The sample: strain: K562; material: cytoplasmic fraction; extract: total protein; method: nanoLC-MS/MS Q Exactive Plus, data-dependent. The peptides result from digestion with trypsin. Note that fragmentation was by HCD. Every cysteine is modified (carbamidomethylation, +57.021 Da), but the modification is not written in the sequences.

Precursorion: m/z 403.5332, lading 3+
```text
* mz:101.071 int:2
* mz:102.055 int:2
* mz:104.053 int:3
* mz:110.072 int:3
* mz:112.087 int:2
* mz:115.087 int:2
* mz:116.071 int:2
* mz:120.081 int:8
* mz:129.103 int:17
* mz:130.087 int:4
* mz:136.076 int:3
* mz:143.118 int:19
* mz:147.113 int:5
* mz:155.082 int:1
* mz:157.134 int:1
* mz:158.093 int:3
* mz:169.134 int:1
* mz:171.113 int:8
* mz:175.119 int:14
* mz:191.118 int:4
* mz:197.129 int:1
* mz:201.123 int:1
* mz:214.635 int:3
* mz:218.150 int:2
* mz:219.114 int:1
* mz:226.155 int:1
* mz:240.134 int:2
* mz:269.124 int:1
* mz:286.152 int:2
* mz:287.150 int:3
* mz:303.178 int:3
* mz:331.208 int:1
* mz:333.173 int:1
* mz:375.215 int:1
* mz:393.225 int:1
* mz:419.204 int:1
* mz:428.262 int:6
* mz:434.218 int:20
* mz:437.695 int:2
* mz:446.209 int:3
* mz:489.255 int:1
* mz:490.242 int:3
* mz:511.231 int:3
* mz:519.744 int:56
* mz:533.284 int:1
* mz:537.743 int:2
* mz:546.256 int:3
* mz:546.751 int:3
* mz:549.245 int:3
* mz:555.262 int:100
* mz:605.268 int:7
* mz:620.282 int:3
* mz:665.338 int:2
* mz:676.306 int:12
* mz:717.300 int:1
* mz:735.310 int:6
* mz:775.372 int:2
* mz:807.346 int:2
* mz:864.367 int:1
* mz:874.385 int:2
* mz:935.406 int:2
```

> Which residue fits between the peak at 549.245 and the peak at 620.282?
The observed gap, 71.037, agrees with the residue mass of alanine (A), 71.037.

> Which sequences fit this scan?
{"VAFRDADMQR": 0.99}

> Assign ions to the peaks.
imm(Q) = 101.071; imm(M) = 104.053; imm(R-NH3) = 112.087; imm(F) = 120.081; a2 = 143.118; y1-NH3 = 158.093; b2 = 171.113; y1 = 175.119; internal AF-CO = 191.118; internal AF = 219.114; y2-NH3 = 286.152; y2 = 303.178; internal AFR = 375.215; internal FRD = 419.204; y3 = 434.218; y7-NH3++ = 437.695; y7++ = 446.209; internal AFRD = 490.242; y8-NH3++ = 511.231; y8++ = 519.744; y9-H2O++ = 546.256; y9-NH3++ = 546.751; y4 = 549.245; y9++ = 555.262; y5 = 620.282; y6-H2O = 717.300; y6 = 735.310; b7 = 775.372; y7-NH3 = 874.385

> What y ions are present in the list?
y1, y2, y3, y4, y5, y6, y7, y8 and y9.

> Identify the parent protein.
Cytoplasmic 60S subunit biogenesis factor ZNF622 (ZNF622, Q969S3), residues 11 to 20.